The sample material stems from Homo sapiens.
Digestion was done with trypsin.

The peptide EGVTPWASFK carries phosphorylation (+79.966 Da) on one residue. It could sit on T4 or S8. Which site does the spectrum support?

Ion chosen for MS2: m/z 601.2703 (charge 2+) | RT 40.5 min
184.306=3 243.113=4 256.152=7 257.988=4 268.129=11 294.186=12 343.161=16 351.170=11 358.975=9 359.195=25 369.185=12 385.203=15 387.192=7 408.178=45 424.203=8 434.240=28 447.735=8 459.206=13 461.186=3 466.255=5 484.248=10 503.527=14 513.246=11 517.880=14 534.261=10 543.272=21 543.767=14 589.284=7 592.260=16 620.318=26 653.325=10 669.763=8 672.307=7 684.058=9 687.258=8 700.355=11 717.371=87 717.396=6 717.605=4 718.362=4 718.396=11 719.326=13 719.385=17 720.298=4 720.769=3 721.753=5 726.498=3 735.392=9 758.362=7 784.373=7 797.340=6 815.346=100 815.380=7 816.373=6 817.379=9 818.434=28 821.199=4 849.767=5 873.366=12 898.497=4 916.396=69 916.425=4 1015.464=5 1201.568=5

The site is S8: EGVTPWAS[Phospho]FK. Compatible with y6²⁺ at 408.178, b5 at 484.248 and y6 at 815.346: S8. Not compatible: T4.

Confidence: 0.99
Labelled peaks: {"y2": 294.186, "y3": 461.186, "y6": 815.346, "y6²⁺": 408.178, "y7": 916.396, "y8": 1015.464, "b4": 387.192, "b5": 484.248, "y4-H3PO4": 434.240, "y5-H3PO4": 620.318, "y6-H3PO4": 717.371, "y6-H2O": 797.340, "y6-H3PO4²⁺": 359.195, "y7-H3PO4": 818.434, "b3-H2O": 268.129, "b4-H2O": 369.185, "precursor-H2O²⁺": 592.260}